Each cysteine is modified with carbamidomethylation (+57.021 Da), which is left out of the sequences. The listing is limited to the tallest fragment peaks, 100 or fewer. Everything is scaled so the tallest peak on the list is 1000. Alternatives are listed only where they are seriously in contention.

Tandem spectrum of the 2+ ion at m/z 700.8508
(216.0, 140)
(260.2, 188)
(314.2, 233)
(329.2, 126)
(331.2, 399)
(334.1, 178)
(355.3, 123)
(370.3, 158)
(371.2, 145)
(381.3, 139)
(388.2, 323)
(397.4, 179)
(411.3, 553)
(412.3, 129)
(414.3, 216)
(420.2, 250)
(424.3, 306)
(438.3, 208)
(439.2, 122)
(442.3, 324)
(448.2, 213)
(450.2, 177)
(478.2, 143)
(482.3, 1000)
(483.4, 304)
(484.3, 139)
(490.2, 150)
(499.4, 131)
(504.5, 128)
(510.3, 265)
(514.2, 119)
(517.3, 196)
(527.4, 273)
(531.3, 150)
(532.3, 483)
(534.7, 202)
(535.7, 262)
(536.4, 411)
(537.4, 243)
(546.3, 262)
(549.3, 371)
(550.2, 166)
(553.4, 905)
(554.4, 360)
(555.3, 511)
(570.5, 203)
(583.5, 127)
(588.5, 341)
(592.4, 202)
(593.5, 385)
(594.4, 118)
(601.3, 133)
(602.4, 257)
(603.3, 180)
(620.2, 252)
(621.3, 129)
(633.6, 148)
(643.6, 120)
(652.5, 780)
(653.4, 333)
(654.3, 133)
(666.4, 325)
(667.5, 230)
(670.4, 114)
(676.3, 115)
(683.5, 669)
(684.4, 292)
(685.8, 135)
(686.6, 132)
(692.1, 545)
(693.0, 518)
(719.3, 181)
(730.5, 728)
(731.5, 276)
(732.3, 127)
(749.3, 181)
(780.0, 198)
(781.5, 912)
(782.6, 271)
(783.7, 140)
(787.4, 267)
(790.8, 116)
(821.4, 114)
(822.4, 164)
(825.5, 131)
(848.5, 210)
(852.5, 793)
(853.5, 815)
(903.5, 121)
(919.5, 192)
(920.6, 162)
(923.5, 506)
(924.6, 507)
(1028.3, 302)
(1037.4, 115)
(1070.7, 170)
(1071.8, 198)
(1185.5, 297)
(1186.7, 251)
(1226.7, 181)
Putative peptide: SQDFAAEVAAHVR (very high, 99%)
Elemental formula: C60H93N19O20 | Monoisotopic mass: 1399.6844 Da | Mass error: +1.9 ppm | Share of listed intensity explained: 41% | Observed mass: 1399.687 Da
Assigned peaks:
- 216.0: b2
- 314.2: b3-NH3
- 331.2: b3
- 411.3: y3
- 412.3: y3 isotope
- 450.2: a4
- 478.2: b4
- 482.3: y4
- 483.4: y4 isotope
- 531.3: b5-H2O
- 532.3: b5-NH3
- 549.3: b5
- 550.2: b5 isotope
- 553.4: y5
- 554.4: y5 isotope
- 593.5: y11++
- 652.5: y6
- 653.4: y6 isotope
- 692.1: precursor-H2O++
- 749.3: b7
- 781.5: y7
- 782.6: y7 isotope
- 848.5: b8
- 852.5: y8
- 919.5: b9
- 923.5: y9
- 1070.7: y10
- 1185.5: y11
- 1186.7: y11 isotope

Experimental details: The material is from Cutibacterium granulosum DSM 20700. The proteins underwent trypsin digestion. Fragment spectra were generated by CID and measured on Orbitrap Fusion Lumos. Fragment tolerance: 0.5 m/z.